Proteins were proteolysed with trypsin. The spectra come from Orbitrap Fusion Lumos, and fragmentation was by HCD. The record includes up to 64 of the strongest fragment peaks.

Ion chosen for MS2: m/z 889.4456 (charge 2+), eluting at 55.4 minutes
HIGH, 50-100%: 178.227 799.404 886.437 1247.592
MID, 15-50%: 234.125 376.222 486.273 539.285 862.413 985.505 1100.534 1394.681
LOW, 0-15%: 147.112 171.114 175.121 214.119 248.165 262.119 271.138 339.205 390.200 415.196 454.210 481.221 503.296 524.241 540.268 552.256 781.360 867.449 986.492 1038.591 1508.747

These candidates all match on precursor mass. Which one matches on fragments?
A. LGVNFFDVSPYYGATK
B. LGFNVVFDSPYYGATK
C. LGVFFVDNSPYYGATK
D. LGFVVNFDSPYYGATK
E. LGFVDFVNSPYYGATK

A, i.e. LGVNFFDVSPYYGATK.

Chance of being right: 0.99
Peak labels: 147.11 y(1); 171.11 b(2); 214.12 internal VN; 234.13 internal NF-CO; 248.17 y(2); 262.12 internal NF; 376.22 y(4); 539.29 y(5); 799.40 y(7); 886.44 y(8); 985.51 y(9); 1100.53 y(10); 1247.59 y(11); 1394.68 y(12)